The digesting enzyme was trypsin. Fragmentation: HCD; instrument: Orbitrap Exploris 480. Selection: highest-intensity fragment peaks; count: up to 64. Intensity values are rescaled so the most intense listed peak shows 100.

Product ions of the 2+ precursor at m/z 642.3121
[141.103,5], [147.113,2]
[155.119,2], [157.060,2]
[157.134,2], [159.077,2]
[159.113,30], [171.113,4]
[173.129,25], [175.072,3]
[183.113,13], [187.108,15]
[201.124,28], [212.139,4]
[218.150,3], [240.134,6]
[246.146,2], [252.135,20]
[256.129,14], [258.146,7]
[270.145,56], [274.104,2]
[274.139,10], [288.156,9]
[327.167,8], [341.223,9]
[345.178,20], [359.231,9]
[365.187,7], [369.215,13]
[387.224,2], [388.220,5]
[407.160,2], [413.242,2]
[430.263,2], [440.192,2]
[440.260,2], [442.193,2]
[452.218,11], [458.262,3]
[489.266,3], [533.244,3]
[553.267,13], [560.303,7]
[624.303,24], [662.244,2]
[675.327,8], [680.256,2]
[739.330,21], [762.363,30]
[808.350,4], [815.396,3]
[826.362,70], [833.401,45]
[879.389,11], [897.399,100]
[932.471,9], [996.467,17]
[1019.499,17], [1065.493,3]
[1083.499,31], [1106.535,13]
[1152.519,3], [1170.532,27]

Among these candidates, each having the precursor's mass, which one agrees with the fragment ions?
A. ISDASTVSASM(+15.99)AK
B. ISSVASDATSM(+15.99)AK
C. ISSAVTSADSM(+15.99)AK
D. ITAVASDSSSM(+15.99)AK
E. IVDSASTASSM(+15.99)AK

B
b and y ion matches: 7 for A, 16 for B, 11 for C, 5 for D and 5 for E.

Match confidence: 0.99
Annotated peaks:
* 147.113 = y1
* 218.150 = y2
* 365.187 = y3
* 452.218 = y4
* 553.267 = y5
* 624.303 = y6
* 739.330 = y7
* 826.362 = y8
* 897.399 = y9
* 996.467 = y10
* 1083.499 = y11
* 1170.532 = y12
* 201.124 = b2
* 288.156 = b3
* 387.224 = b4
* 458.262 = b5
* 388.220 = y4-64
* 489.266 = y5-64
* 560.303 = y6-64
* 675.327 = y7-64
* 762.363 = y8-64
* 808.350 = y8-18
* 833.401 = y9-64
* 879.389 = y9-18
* 932.471 = y10-64
* 1019.499 = y11-64
* 1065.493 = y11-18
* 533.244 = y11-18^2
* 1106.535 = y12-64
* 1152.519 = y12-18
* 183.113 = b2-18
* 270.145 = b3-18
* 369.215 = b4-18
* 173.129 = a2
* 359.231 = a4
* 157.060 = internal-SS-18
* 159.077 = internal-AS
* 159.113 = internal-SV-28
* 171.113 = internal-VA
* 175.072 = internal-SS
* 187.108 = internal-SV
* 240.134 = internal-SVA-18
* 256.129 = internal-SSV-18
* 258.146 = internal-SVA
* 274.104 = internal-ASD
* 274.139 = internal-SSV
* 345.178 = internal-SSVA
* 407.160 = internal-ATSM(+15.99)